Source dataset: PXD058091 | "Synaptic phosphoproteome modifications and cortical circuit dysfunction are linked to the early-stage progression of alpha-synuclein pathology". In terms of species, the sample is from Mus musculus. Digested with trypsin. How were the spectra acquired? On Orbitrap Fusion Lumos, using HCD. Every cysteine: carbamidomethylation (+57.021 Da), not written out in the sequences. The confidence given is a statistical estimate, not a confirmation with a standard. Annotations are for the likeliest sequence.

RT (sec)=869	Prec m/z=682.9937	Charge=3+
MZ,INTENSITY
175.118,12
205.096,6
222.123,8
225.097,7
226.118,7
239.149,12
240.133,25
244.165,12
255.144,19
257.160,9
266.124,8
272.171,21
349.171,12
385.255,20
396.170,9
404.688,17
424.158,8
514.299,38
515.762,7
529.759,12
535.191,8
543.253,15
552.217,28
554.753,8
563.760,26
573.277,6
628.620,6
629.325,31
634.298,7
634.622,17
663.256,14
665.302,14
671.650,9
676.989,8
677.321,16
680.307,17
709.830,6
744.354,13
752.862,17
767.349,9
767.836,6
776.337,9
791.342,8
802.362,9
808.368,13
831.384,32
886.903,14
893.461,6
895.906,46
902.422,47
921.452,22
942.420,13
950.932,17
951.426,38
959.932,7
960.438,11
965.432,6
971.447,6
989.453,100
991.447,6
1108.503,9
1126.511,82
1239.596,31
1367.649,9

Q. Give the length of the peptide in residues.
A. The peptide has 19 residues.

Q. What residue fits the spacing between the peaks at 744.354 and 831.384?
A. The spacing of 87.030 matches serine (S), whose residue mass is 87.032.

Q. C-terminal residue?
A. Arginine, symbol R.

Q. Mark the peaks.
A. y1+ 175.118 | HS internal 225.097 | b2-H2O+ 239.149 | b2-NH3+ 240.133 | y2-NH3+ 255.144 | b2+ 257.160 | HQ internal 266.124 | y2+ 272.171 | y3+ 385.255 | b8-NH3++ 396.170 | b8++ 404.688 | y4+ 514.299 | b10++ 529.759 | b6+ 543.253 | y10-H2O++ 554.753 | y10++ 563.760 | b11++ 573.277 | y5+ 629.325 | prec-H2O+++ 676.989 | prec-NH3+++ 677.321 | b7+ 680.307 | b14++ 709.830 | y6+ 744.354 | y13++ 752.862 | b8-NH3+ 791.342 | b8+ 808.368 | y7+ 831.384 | y17-H2O++ 886.903 | a9+ 893.461 | y17++ 895.906 | y8+ 902.422 | b9+ 921.452 | y18-H2O++ 950.932 | y18-NH3++ 951.426 | y18++ 959.932 | y18++ isotope 960.438 | y9-H2O+ 971.447 | y9+ 989.453 | y10-H2O+ 1108.503 | y10+ 1126.511 | y11+ 1239.596 | y12+ 1367.649

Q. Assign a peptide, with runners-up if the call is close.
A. KQGGGDHQIHSASDDEIPR
Probability: 99%

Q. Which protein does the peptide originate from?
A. BTB/POZ domain-containing protein 8 (Btbd8, D3YUB6), residues 1285 to 1303 (other genes whose proteins hold it: 1).

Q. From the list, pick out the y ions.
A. y1, y2, y3, y4, y5, y6, y7, y8, y9, y10, y11, y12, y13, y17 and y18.